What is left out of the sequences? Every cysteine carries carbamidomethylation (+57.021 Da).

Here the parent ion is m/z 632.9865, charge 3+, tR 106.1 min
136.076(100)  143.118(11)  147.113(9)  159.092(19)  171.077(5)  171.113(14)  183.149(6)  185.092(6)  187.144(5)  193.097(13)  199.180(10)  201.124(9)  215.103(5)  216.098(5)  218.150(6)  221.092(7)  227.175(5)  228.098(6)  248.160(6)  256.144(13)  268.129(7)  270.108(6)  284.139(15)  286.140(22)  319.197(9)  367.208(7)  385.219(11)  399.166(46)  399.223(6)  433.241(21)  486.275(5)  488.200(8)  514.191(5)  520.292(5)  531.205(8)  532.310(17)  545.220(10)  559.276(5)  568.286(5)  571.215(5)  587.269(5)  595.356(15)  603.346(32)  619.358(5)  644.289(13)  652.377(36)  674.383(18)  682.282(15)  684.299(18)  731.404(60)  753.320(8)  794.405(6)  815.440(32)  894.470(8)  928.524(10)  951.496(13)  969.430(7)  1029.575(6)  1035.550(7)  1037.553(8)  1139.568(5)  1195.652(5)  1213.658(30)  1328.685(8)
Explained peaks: immonium Y at 136.076, a2 at 143.118, y1 at 147.113, immonium W at 159.092, b2 at 171.113, int PS at 185.092, int YG-CO at 193.097, int YG at 221.092, y2 at 248.160, int PW-CO at 256.144, b3-H2O at 268.129, int GDP at 270.108, int PW at 284.139, b3 at 286.140, y3-H2O at 367.208, y3 at 385.219, int DPW at 399.166, y7-H2O++ at 399.223, int DPWD at 514.191, y5 at 595.356, y6 at 652.377, b6 at 684.299, y7 at 815.440, y8 at 928.524, b9 at 969.430, y9 at 1029.575, y11-H2O at 1195.652, y11 at 1213.658, y12 at 1328.685
Sequence: IGDPWDPSTLYGPLHTK [confident, 99%]
Monoisotopic mass: 1895.9418 Da
Precursor mass error: -2.2 ppm
Bonds covered: 12 of 16
Taxon: Dicentrarchus labrax
Neutral mass: 1895.938 Da

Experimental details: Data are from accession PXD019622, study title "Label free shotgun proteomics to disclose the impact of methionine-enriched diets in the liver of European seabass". Sample species: Dicentrarchus labrax. Experimental condition: material: liver; time: 85 days of feeding. The sample was digested using trypsin. Recorded on Q Exactive.